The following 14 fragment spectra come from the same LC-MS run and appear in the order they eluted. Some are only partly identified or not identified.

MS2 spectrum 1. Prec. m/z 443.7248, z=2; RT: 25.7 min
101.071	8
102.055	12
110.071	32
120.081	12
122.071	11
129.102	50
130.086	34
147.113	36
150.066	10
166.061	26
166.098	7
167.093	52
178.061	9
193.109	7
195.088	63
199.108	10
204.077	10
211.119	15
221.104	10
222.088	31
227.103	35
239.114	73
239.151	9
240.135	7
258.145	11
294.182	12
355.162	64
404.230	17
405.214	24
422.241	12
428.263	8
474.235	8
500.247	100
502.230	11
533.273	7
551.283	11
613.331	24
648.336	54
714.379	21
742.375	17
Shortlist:
- THPEQFK, probability 0.99
Precursor mass error: +0.7 ppm
Protein: L-lactate dehydrogenase (ldh, Q8RED8)
Protein positions: 200-206
Observed mass: 885.435 Da
Peak identities:
101.071	8	Imm-Q
102.055	12	Imm-E
110.071	32	Imm-H
120.081	12	Imm-F
122.071	11	?
129.102	50	y1-H2O
130.086	34	y1-NH3
147.113	36	y1
150.066	10	?
166.061	26	?
166.098	7	?
167.093	52	?
178.061	9	?
193.109	7	?
195.088	63	?
199.108	10	?
204.077	10	?
211.119	15	a2
221.104	10	b2-H2O
222.088	31	?
227.103	35	?
239.114	73	b2
239.151	9	?
240.135	7	?
258.145	11	?
294.182	12	y2
355.162	64	internal PEQ
404.230	17	y3-H2O
405.214	24	y3-NH3
422.241	12	y3
428.263	8	?
474.235	8	?
500.247	100	?
502.230	11	internal PEQF
533.273	7	y4-H2O
551.283	11	y4
613.331	24	?
648.336	54	y5
714.379	21	?
742.375	17	?

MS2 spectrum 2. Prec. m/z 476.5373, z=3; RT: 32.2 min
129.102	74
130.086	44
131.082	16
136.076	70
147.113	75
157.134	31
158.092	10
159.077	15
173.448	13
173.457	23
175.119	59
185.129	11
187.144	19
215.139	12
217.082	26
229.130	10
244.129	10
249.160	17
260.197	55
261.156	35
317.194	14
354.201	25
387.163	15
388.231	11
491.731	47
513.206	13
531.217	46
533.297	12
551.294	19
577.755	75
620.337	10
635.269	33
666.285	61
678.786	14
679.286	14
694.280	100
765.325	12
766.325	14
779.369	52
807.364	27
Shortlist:
- ASDGDC(+57.02)DRYAAAR, probability 0.99
Precursor mass error: +0.4 ppm
Protein: DUF4241 domain-containing protein (HMPREF0397_0599, D5RBL4)
Protein positions: 88-100
Observed mass: 1426.590 Da
Peak identities:
129.102	74	?
130.086	44	?
131.082	16	a2
136.076	70	Imm-Y
147.113	75	?
157.134	31	?
158.092	10	y1-NH3
159.077	15	b2
173.448	13	?
173.457	23	?
175.119	59	y1
185.129	11	?
187.144	19	?
215.139	12	?
217.082	26	?
229.130	10	y2-NH3
244.129	10	?
249.160	17	?
260.197	55	?
261.156	35	?
317.194	14	y3
354.201	25	y6 2+
387.163	15	?
388.231	11	y4
491.731	47	y8 2+
513.206	13	?
531.217	46	?
533.297	12	?
551.294	19	y5
577.755	75	y10 2+
620.337	10	?
635.269	33	y11 2+
666.285	61	?
678.786	14	y12 2+
679.286	14	y12 2+ isotope
694.280	100	?
765.325	12	?
766.325	14	?
779.369	52	?
807.364	27	?

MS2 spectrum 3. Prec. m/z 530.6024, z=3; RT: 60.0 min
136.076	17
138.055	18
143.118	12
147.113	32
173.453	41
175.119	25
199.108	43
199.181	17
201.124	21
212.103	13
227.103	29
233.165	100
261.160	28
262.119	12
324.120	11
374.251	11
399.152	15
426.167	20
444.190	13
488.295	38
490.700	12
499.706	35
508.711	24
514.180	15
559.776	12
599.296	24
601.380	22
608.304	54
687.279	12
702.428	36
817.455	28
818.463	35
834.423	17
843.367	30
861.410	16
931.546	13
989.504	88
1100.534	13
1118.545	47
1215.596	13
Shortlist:
- LFNPEGDDTLNARK, probability 0.99
Precursor mass error: +0.5 ppm
Protein: Ribonucleoside-diphosphate reductase subunit beta (nrdB, D5RET1)
Protein positions: 10-23
Observed mass: 1588.785 Da
Peak identities:
136.076	17	?
138.055	18	?
143.118	12	?
147.113	32	y1
173.453	41	?
175.119	25	?
199.108	43	internal PE-CO
199.181	17	?
201.124	21	?
212.103	13	internal NP
227.103	29	internal PE
233.165	100	a2
261.160	28	b2
262.119	12	internal FN
324.120	11	?
374.251	11	y3
399.152	15	internal PEGD
426.167	20	?
444.190	13	?
488.295	38	y4
490.700	12	?
499.706	35	?
508.711	24	?
514.180	15	internal PEGDD
559.776	12	y10 2+
599.296	24	y11-H2O 2+
601.380	22	y5
608.304	54	y11 2+
687.279	12	?
702.428	36	y6
817.455	28	y7
818.463	35	?
834.423	17	?
843.367	30	?
861.410	16	?
931.546	13	?
989.504	88	y9
1100.534	13	y10-H2O
1118.545	47	y10
1215.596	13	y11

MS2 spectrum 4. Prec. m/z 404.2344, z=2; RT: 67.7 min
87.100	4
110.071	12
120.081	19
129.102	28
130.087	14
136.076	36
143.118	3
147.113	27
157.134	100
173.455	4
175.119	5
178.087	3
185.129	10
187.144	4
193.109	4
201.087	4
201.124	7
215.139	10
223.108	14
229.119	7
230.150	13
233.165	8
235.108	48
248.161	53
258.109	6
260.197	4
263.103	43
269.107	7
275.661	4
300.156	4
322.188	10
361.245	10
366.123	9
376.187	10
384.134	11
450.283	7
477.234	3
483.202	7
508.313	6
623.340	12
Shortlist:
- AIDFITK, probability 0.98
Precursor mass error: +0.5 ppm
Protein: ATP synthase gamma chain (atpG, Q8RGE1)
Protein positions: 121-127
Observed mass: 806.454 Da
Peak identities:
87.100	4	?
110.071	12	?
120.081	19	Imm-F
129.102	28	y1-H2O
130.087	14	y1-NH3
136.076	36	?
143.118	3	?
147.113	27	y1
157.134	100	a2
173.455	4	?
175.119	5	?
178.087	3	?
185.129	10	b2
187.144	4	internal IT-CO
193.109	4	?
201.087	4	?
201.124	7	internal ID-CO
215.139	10	internal IT
223.108	14	?
229.119	7	internal ID
230.150	13	y2-H2O
233.165	8	?
235.108	48	internal DF-CO
248.161	53	y2
258.109	6	?
260.197	4	?
263.103	43	internal DF
269.107	7	?
275.661	4	?
300.156	4	b3
322.188	10	?
361.245	10	y3
366.123	9	?
376.187	10	internal IDF
384.134	11	?
450.283	7	?
477.234	3	internal DFIT
483.202	7	?
508.313	6	y4
623.340	12	y5

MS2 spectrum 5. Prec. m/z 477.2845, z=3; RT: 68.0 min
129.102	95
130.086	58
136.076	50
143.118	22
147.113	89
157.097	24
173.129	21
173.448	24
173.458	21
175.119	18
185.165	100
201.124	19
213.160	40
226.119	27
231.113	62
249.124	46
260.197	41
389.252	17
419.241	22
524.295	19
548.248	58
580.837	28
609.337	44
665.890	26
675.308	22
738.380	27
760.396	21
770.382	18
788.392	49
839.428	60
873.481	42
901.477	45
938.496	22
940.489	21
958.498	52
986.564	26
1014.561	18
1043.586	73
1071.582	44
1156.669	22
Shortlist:
- VGILADRGTSSIIK, probability 0.90
Precursor mass error: +1.1 ppm
Protein: Outer membrane autotransporter barrel domain protein (HMPREF0397_1639, D5REK4)
Protein positions: 1261-1274
Observed mass: 1428.832 Da
Peak identities:
129.102	95	a2
130.086	58	y1-NH3
136.076	50	?
143.118	22	?
147.113	89	y1
157.097	24	b2
173.129	21	?
173.448	24	?
173.458	21	?
175.119	18	?
185.165	100	?
201.124	19	?
213.160	40	?
226.119	27	?
231.113	62	?
249.124	46	?
260.197	41	y2
389.252	17	?
419.241	22	?
524.295	19	y10 2+
548.248	58	?
580.837	28	y11 2+
609.337	44	?
665.890	26	y13 2+
675.308	22	?
738.380	27	?
760.396	21	?
770.382	18	?
788.392	49	?
839.428	60	?
873.481	42	?
901.477	45	?
938.496	22	?
940.489	21	?
958.498	52	?
986.564	26	?
1014.561	18	?
1043.586	73	?
1071.582	44	?
1156.669	22	?
Further peaks fit a co-eluting peptide: EFVIVTEGYNKK/3 at m/z 476.26, with 389.252 = y3; 609.337 = y5; 738.380 = y6; 839.428 = y7; 938.496 = y8

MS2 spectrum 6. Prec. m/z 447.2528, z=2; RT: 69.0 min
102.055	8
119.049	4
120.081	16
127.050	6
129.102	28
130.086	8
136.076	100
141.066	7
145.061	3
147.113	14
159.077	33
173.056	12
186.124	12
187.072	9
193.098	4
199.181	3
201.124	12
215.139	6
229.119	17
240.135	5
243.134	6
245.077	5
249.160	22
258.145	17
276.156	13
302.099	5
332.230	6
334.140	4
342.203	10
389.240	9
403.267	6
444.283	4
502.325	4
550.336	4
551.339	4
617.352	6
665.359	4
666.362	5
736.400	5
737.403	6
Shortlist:
- YLDIIEK, probability 0.98
Precursor mass error: +0.5 ppm
Protein: Cytidylyltransferase (spsF, D5RFG0)
Protein positions: 419-425
Observed mass: 892.491 Da
Peak identities:
102.055	8	Imm-E
119.049	4	?
120.081	16	?
127.050	6	?
129.102	28	y1-H2O
130.086	8	y1-NH3
136.076	100	Imm-Y
141.066	7	?
145.061	3	?
147.113	14	y1
159.077	33	?
173.056	12	?
186.124	12	?
187.072	9	?
193.098	4	?
199.181	3	?
201.124	12	internal LD-CO
215.139	6	internal IE-CO
229.119	17	internal LD
240.135	5	?
243.134	6	internal IE
245.077	5	?
249.160	22	a2
258.145	17	y2-H2O
276.156	13	y2
302.099	5	?
332.230	6	?
334.140	4	?
342.203	10	internal LDI
389.240	9	y3
403.267	6	?
444.283	4	?
502.325	4	y4
550.336	4	?
551.339	4	?
617.352	6	y5
665.359	4	?
666.362	5	?
736.400	5	?
737.403	6	?
Further peaks fit a co-eluting peptide: DAGDELADFAGKK/3 at m/z 446.22, with 187.072 = b2; 332.230 = y3; 403.267 = y4; 550.336 = y5; 665.359 = y6; 736.400 = y7

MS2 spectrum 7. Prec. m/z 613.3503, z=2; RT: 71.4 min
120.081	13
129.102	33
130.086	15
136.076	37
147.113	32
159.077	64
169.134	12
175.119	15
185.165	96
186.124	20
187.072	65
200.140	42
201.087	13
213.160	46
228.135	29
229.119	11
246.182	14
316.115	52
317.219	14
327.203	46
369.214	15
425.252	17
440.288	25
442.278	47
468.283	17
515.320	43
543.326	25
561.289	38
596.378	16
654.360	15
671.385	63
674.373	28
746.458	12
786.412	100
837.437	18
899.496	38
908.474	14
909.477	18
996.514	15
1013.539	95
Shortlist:
- VINIDQTPIGR, probability 0.99
Precursor mass error: +2.8 ppm
Protein: UvrABC system protein A (uvrA, D5RCJ7)
Protein positions: 700-710
Observed mass: 1224.686 Da
Peak identities:
120.081	13	?
129.102	33	?
130.086	15	?
136.076	37	?
147.113	32	?
159.077	64	?
169.134	12	?
175.119	15	y1
185.165	96	a2
186.124	20	?
187.072	65	?
200.140	42	internal IN-CO
201.087	13	?
213.160	46	b2
228.135	29	internal IN
229.119	11	internal ID
246.182	14	?
316.115	52	?
317.219	14	?
327.203	46	b3
369.214	15	internal TPIG
425.252	17	y4-NH3
440.288	25	b4
442.278	47	y4
468.283	17	?
515.320	43	?
543.326	25	y5
561.289	38	?
596.378	16	?
654.360	15	y6-NH3
671.385	63	y6
674.373	28	?
746.458	12	?
786.412	100	y7
837.437	18	?
899.496	38	y8
908.474	14	?
909.477	18	?
996.514	15	y9-NH3
1013.539	95	y9
Further peaks fit a co-eluting peptide: DAEAYLGEEVK/2 at m/z 612.29, with 147.113 = y1; 187.072 = b2; 246.182 = y2; 316.115 = b3; 561.289 = y5; 674.373 = y6; 837.437 = y7; 908.474 = y8

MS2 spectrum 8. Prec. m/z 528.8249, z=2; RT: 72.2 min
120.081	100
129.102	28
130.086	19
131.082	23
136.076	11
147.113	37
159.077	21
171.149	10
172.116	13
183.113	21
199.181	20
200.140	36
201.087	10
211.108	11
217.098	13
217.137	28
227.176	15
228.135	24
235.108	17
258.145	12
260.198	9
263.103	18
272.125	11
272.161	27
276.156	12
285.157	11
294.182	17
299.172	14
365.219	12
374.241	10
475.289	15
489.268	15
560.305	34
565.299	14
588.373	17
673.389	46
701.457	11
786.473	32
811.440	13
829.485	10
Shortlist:
- LNQLLNTIK, probability 0.99
Precursor mass error: +1.3 ppm
Protein: Transcriptional regulator, IclR family, C-terminal domain protein (HMPREF0397_0447, D5RB62)
Protein positions: 157-165
Observed mass: 1055.635 Da
Peak identities:
120.081	100	?
129.102	28	y1-H2O
130.086	19	y1-NH3
131.082	23	?
136.076	11	?
147.113	37	y1
159.077	21	?
171.149	10	?
172.116	13	?
183.113	21	?
199.181	20	?
200.140	36	a2
201.087	10	?
211.108	11	b2-NH3
217.098	13	?
217.137	28	?
227.176	15	?
228.135	24	b2
235.108	17	?
258.145	12	?
260.198	9	y2
263.103	18	?
272.125	11	?
272.161	27	?
276.156	12	?
285.157	11	?
294.182	17	?
299.172	14	?
365.219	12	?
374.241	10	?
475.289	15	y4
489.268	15	?
560.305	34	?
565.299	14	?
588.373	17	y5
673.389	46	?
701.457	11	y6
786.473	32	?
811.440	13	?
829.485	10	?

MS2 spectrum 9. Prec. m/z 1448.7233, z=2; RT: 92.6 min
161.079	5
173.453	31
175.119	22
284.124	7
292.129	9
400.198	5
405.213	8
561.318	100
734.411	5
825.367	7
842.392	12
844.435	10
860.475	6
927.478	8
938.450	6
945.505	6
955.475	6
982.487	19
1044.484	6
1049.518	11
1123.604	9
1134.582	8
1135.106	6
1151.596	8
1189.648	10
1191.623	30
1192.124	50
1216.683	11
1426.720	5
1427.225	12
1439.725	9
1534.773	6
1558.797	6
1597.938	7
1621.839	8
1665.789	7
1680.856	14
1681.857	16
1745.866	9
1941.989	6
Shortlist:
- YVHDNGRLPVPNFSAGGVATPADAALMR, probability 0.90
Precursor mass error: -4.5 ppm
Protein: Pyridoxal 5'-phosphate synthase subunit PdxS (pdxS, Q8RDP7)
Protein positions: 186-213
Observed mass: 2895.432 Da
Peak identities:
161.079	5	?
173.453	31	?
175.119	22	y1
284.124	7	internal PAD
292.129	9	?
400.198	5	b3
405.213	8	?
561.318	100	y5
734.411	5	?
825.367	7	b7-NH3
842.392	12	b7
844.435	10	y8
860.475	6	?
927.478	8	y9-H2O
938.450	6	b8-NH3
945.505	6	?
955.475	6	b8
982.487	19	?
1044.484	6	?
1049.518	11	?
1123.604	9	a10
1134.582	8	?
1135.106	6	?
1151.596	8	b10
1189.648	10	?
1191.623	30	y24 2+
1192.124	50	y24 2+ isotope
1216.683	11	?
1426.720	5	?
1427.225	12	?
1439.725	9	precursor-H2O 2+
1534.773	6	y16
1558.797	6	?
1597.938	7	?
1621.839	8	?
1665.789	7	?
1680.856	14	?
1681.857	16	?
1745.866	9	y18
1941.989	6	y20

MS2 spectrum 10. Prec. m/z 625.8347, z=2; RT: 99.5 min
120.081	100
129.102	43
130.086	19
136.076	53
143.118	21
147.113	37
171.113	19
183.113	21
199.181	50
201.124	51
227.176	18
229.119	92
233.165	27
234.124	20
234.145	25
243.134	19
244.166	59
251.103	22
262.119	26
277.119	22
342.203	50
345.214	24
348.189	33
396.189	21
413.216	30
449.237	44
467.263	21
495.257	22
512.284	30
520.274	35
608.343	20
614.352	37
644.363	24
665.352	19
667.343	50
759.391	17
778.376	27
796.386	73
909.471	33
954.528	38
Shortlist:
- LDLIEFATNSK, probability 0.99
Precursor mass error: -0.5 ppm
Protein: ThiF family protein (HMPREF0397_0601, D5RBL6)
Protein positions: 127-137
Observed mass: 1249.655 Da
Peak identities:
120.081	100	Imm-F
129.102	43	y1-H2O
130.086	19	y1-NH3
136.076	53	?
143.118	21	?
147.113	37	y1
171.113	19	?
183.113	21	?
199.181	50	internal LI-CO
201.124	51	a2
227.176	18	internal LI
229.119	92	b2
233.165	27	?
234.124	20	?
234.145	25	y2
243.134	19	internal IE
244.166	59	?
251.103	22	?
262.119	26	?
277.119	22	internal EF
342.203	50	b3
345.214	24	?
348.189	33	y3
396.189	21	?
413.216	30	?
449.237	44	y4
467.263	21	?
495.257	22	?
512.284	30	?
520.274	35	y5
608.343	20	?
614.352	37	?
644.363	24	?
665.352	19	?
667.343	50	y6
759.391	17	?
778.376	27	y7-H2O
796.386	73	y7
909.471	33	y8
954.528	38	?

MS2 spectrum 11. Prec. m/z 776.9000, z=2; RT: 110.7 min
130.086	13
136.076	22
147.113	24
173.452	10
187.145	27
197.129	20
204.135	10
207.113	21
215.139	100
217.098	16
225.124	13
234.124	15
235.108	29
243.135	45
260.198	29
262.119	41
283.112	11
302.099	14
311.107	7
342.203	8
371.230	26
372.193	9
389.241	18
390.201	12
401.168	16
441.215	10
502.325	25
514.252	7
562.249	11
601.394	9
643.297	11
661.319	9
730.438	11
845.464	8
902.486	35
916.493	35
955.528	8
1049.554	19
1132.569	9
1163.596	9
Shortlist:
- ELFNFGDEVIEIK, probability 0.50
- EIFNFGDEVIEIK, probability 0.50
Observed mass: 1551.785 Da
Peak identities (first sequence):
130.086	13	y1-NH3
136.076	22	?
147.113	24	y1
173.452	10	?
187.145	27	?
197.129	20	?
204.135	10	?
207.113	21	?
215.139	100	a2
217.098	16	?
225.124	13	b2-H2O
234.124	15	internal FN-CO
235.108	29	?
243.135	45	b2
260.198	29	y2
262.119	41	internal FN
283.112	11	?
302.099	14	internal GDE
311.107	7	?
342.203	8	internal EVI
371.230	26	y3-H2O
372.193	9	b3-H2O
389.241	18	y3
390.201	12	b3
401.168	16	internal GDEV
441.215	10	?
502.325	25	y4
514.252	7	?
562.249	11	?
601.394	9	y5
643.297	11	?
661.319	9	?
730.438	11	y6
845.464	8	y7
902.486	35	y8
916.493	35	?
955.528	8	?
1049.554	19	y9
1132.569	9	?
1163.596	9	y10

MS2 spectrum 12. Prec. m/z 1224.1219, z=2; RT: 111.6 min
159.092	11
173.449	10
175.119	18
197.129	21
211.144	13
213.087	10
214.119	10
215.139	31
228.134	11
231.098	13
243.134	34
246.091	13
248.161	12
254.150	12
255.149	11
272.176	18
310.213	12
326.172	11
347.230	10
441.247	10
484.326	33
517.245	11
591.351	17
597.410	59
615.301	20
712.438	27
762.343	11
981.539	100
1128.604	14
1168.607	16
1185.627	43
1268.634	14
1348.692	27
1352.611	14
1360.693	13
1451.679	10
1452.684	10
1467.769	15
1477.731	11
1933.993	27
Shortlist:
- ATVNMIGPLVVGYEIQNDNAGSGK, probability 0.60
Observed mass: 2446.229 Da
Peak identities:
159.092	11	?
173.449	10	?
175.119	18	?
197.129	21	?
211.144	13	?
213.087	10	?
214.119	10	?
215.139	31	?
228.134	11	?
231.098	13	?
243.134	34	?
246.091	13	?
248.161	12	?
254.150	12	b3-H2O
255.149	11	?
272.176	18	?
310.213	12	?
326.172	11	?
347.230	10	?
441.247	10	?
484.326	33	?
517.245	11	b5
591.351	17	?
597.410	59	?
615.301	20	?
712.438	27	?
762.343	11	y8
981.539	100	?
1128.604	14	?
1168.607	16	?
1185.627	43	?
1268.634	14	?
1348.692	27	?
1352.611	14	y13
1360.693	13	?
1451.679	10	y14
1452.684	10	y14 isotope
1467.769	15	?
1477.731	11	?
1933.993	27	?

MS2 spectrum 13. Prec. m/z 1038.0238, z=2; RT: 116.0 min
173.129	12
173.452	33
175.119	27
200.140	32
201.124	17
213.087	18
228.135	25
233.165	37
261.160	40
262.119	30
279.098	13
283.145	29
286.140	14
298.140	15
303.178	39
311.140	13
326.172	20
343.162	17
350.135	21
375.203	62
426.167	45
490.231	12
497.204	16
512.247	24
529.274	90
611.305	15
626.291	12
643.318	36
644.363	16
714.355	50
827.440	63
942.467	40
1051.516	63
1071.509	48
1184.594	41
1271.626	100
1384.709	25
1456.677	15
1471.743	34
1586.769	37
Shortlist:
- IFNIDSLSLEDIANPEQR as its M+1 isotope, probability 0.85
Observed mass: 2074.033 Da (M+1 peak)
Peak identities:
173.129	12	internal SL-CO
173.452	33	?
175.119	27	y1
200.140	32	internal NI-CO
201.124	17	internal SL
213.087	18	?
228.135	25	internal NI
233.165	37	a2
261.160	40	b2
262.119	30	internal FN
279.098	13	?
283.145	29	?
286.140	14	?
298.140	15	?
303.178	39	y2
311.140	13	?
326.172	20	?
343.162	17	internal NID
350.135	21	?
375.203	62	b3
426.167	45	?
490.231	12	internal FNID
497.204	16	?
512.247	24	y4-NH3
529.274	90	y4
611.305	15	?
626.291	12	y5-NH3
643.318	36	y5
644.363	16	?
714.355	50	y6
827.440	63	y7
942.467	40	y8
1051.516	63	?
1071.509	48	y9
1184.594	41	y10
1271.626	100	y11
1384.709	25	y12
1456.677	15	?
1471.743	34	y13
1586.769	37	y14

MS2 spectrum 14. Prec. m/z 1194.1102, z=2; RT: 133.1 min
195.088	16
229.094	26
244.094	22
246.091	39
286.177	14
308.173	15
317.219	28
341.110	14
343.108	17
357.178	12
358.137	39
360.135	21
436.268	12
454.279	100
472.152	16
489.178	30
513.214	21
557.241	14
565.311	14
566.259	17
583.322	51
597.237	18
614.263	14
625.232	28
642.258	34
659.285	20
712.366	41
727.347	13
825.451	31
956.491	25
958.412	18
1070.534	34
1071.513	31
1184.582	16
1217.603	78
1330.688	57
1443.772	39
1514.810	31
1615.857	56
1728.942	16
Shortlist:
- GIMNNEITALIFNMLEEHGIK, probability 0.99
Precursor mass error: +1.4 ppm
Protein: Phosphoribosylaminoimidazole-succinocarboxamide synthase (purC, Q8REV1)
Protein positions: 47-67
Observed mass: 2386.206 Da
Peak identities:
195.088	16	internal HG
229.094	26	internal NN
244.094	22	internal NE
246.091	39	internal MN
286.177	14	internal ITA
308.173	15	internal HGI
317.219	28	y3
341.110	14	?
343.108	17	?
357.178	12	internal NEI
358.137	39	internal NNE
360.135	21	internal MNN
436.268	12	y4-H2O
454.279	100	y4
472.152	16	?
489.178	30	internal MNNE
513.214	21	b5-NH3
557.241	14	?
565.311	14	y5-H2O
566.259	17	?
583.322	51	y5
597.237	18	?
614.263	14	?
625.232	28	?
642.258	34	b6-NH3
659.285	20	b6
712.366	41	y6
727.347	13	?
825.451	31	y7
956.491	25	y8
958.412	18	?
1070.534	34	y9
1071.513	31	?
1184.582	16	?
1217.603	78	y10
1330.688	57	y11
1443.772	39	y12
1514.810	31	y13
1615.857	56	y14
1728.942	16	y15

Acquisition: The biological material was derived from Fusobacterium nucleatum subsp. nucleatum ATCC 23726. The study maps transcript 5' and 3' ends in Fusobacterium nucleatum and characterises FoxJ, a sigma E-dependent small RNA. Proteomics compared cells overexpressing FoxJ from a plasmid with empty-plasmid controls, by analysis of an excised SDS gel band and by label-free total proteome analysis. Recorded for this sample: strain: ATCC 23726; material: cells; genome: NZ_CP028109.1. Digestion enzyme: trypsin. For these measurements the instrument was Orbitrap Fusion and fragmentation was done by HCD.